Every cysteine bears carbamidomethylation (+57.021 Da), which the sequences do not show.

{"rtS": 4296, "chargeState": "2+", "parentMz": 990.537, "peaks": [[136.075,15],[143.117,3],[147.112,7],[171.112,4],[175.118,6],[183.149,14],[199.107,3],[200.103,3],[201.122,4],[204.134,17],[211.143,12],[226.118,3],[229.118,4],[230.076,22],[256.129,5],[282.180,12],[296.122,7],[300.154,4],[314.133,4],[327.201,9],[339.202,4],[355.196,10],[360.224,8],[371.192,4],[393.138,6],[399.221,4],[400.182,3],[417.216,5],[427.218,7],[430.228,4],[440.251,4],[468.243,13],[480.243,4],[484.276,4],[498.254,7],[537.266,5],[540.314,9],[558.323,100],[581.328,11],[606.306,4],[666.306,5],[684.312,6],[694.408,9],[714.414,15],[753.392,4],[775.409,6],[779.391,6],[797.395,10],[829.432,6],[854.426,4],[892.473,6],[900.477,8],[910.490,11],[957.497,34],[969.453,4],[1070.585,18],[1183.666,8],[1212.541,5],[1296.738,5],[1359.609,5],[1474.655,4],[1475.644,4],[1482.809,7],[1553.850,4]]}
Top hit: DTPLAGELLIGADGVPTGVGK (confidence 99%)
Mods: none
Explained intensity: 75%
Bonds covered: 14 of 20
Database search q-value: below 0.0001
Organism: Phaeodactylum tricornutum
Neutral mass: 1979.059 Da
Stretches of unproven order: D1-P3, G6-E7, G14-V15, P16-T17, G18-V19
Identified fragments:
558.323,y6
957.497,y11
1070.585,y12
204.134,y2
714.414,y8
183.149,int(PL-CO)
468.243,int(PLAGE)
211.143,int(PL)
282.180,int(PLA)
581.328,int(PLAGEL)
910.490,b9
797.395,b8
355.196,int(GVPT)
540.314,y6-H2O
900.477,y10
360.224,y4
1183.666,y13
1482.809,y16
427.218,b4
296.122,b3-H2O
147.112,y1
498.254,b5
829.432,y9
892.473,b9-H2O
779.391,b8-H2O
684.312,b7
666.306,b7-H2O
256.129,int(PTG)
537.266,b6-H2O
1296.738,y14
480.243,b5-H2O
339.202,int(PLAG)
314.133,b3
171.112,int(IG)
1553.850,y17
399.221,a4
371.192,int(LAGE)
300.154,int(GEL)
143.117,int(IG-CO)
199.107,int(TP)

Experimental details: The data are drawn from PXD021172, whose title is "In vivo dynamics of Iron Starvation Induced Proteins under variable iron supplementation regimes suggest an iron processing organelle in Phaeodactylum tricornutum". The sample material stems from Phaeodactylum tricornutum. Conditions of this sample: material: cells. For digestion, trypsin was used. The spectra were recorded on Q Exactive Plus.